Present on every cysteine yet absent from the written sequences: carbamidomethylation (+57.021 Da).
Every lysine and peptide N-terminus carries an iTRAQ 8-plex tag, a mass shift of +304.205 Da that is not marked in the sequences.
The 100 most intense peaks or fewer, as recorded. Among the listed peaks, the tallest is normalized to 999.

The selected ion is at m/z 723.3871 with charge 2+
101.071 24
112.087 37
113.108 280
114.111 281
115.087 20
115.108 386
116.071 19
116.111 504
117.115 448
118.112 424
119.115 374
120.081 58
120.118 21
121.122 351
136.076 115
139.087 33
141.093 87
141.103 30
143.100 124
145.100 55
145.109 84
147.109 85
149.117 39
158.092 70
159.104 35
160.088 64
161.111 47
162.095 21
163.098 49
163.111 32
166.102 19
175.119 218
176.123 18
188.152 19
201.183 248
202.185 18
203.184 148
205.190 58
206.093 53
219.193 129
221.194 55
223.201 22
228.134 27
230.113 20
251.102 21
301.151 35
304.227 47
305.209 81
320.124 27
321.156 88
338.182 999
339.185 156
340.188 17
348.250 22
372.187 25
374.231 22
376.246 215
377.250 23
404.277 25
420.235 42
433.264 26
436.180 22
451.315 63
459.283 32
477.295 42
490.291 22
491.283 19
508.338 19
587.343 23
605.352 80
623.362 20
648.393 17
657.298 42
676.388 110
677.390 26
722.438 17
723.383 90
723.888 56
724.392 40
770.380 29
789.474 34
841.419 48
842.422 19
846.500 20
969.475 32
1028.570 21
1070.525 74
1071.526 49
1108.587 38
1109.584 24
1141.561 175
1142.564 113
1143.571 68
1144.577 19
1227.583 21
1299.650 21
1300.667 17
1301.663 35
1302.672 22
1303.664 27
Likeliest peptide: ATQAIGFDYR [very high]
Modified residues: only the fixed ones; Elemental formula: C58[13C]7H100N17[15N]O19; Calculated mass: 1444.7617 Da; Precursor mass error: -1.4 ppm; Matched intensity: 71%; Cleavages seen: 8 of 9; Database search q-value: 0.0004; Protein's organism: Microcystis aeruginosa; Residues whose order the peaks leave open: F7-D8
Matched peaks: 101.071: imm Q, 112.087: imm R-NH3, 113.108: tag reporter, 114.111: tag reporter, 115.108: tag reporter, 116.111: tag reporter, 117.115: tag reporter, 118.112: tag reporter, 119.115: tag reporter, 120.118: tag reporter, 121.122: tag reporter, 136.076: imm Y, 158.092: y1-NH3, 175.119: y1, 176.123: y1 13C, 230.113: int. TQ, 301.151: int. TQA, 305.209: intact tag, 320.124: int. GFD, 321.156: y2-NH3, 338.182: y2, 339.185: y2 13C, 340.188: y2 13C2, 348.250: a1, 376.246: b1, 377.250: b1 13C, 436.180: y3-NH3, 459.283: b2-H2O, 477.295: b2, 587.343: b3-H2O, 605.352: b3, 648.393: a4, 657.298: y5, 676.388: b4, 677.390: b4 13C, 723.383: parent^2, 723.888: parent^2 13C, 724.392: parent^2 13C2, 770.380: y6, 789.474: b5, 841.419: y7, 842.422: y7 13C, 846.500: b6, 969.475: y8, 1070.525: y9, 1071.526: y9 13C, 1108.587: b8, 1109.584: b8 13C

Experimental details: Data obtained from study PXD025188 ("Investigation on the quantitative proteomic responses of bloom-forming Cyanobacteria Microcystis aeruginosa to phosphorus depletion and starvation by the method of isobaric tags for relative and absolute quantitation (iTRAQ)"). The sample comes from Microcystis aeruginosa. Conditions of this sample: strain: FACHB-905; material: cells; medium: BG-11 with varied phosphorus; time: 7 days; mixed conditions: phosphorus 5.4 mg/L (2 replicates), 0.054 mg/L (3 replicates), 0 mg/L (3 replicates); fraction: SCX fraction 5. Digestion of the proteins employed trypsin. Instrument: Q Exactive HF; fragmentation: HCD.